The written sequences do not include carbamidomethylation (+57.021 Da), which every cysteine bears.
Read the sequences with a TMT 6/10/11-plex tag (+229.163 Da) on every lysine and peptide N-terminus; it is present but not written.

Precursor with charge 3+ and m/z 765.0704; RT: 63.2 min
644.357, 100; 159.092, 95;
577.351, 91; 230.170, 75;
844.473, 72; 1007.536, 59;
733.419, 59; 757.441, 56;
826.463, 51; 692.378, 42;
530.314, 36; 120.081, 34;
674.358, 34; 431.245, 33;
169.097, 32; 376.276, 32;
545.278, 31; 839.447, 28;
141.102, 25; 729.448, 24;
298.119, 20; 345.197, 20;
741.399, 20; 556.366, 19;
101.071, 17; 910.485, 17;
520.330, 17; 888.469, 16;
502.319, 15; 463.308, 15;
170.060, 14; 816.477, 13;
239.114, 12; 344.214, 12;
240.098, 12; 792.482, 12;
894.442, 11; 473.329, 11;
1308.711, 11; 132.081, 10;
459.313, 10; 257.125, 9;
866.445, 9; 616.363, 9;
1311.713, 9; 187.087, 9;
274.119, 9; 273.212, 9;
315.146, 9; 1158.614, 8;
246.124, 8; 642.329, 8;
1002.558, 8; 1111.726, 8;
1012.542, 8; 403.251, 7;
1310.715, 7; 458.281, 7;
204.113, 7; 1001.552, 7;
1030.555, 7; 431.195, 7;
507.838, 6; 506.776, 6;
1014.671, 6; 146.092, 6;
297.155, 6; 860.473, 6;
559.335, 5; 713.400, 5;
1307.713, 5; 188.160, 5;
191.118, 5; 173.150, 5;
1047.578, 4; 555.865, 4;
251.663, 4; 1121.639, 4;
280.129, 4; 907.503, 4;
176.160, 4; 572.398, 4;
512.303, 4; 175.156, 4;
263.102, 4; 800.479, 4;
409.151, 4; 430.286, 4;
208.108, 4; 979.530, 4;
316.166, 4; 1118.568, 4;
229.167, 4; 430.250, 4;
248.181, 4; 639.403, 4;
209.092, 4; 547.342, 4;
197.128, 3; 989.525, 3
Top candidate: NSVNLSWQQPAFDGGSK
ID confidence: near certain
Competing matches: none in contention
PTMs: only the fixed ones; Molecular formula: C96[13C]8H159N25[15N]2O31; Share of listed intensity explained: 68%; Cleavages seen: 16 of 16; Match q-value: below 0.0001; Species: Mus musculus; Observed mass: 2292.189 Da; Order not fixed by the main ion series: none
Marked peaks: y1 (376.276); y2 (463.308); y3 (520.330); y4 (577.351); y5 (692.378); y6 (839.447); y7 (910.485); y8 (1007.536); b1 (344.214); b2 (431.245); b3 (530.314); b4 (644.357); b5 (757.441); b6 (844.473); b7 (1030.555); b8 (1158.614); y3-H2O++ (251.663); y4-H2O (559.335); y8-H2O (989.525); y9-NH3 (1118.568); b3-H2O (512.303); b6-H2O (826.463); b7-H2O (1012.542); a2 (403.251); a3 (502.319); a4 (616.363); a5 (729.448); a6 (816.477); a7 (1002.558); int. PA-CO (141.102); int. PA (169.097); int. SW-CO (246.124); int. QQ (257.125); int. FD (263.102); int. SW (274.119); int. QPA (297.155); int. WQ (315.146); int. PAF (316.166); int. PAFD (431.195); imm Q (101.071); imm F (120.081); imm W (159.092); whole tag (230.170)

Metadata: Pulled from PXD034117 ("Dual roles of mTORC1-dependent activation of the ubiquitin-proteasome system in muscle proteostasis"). Sample source (organism): Mus musculus. Conditions of this sample: material: skeletal muscle. The proteins had been digested by trypsin. Spectra from Q Exactive HF.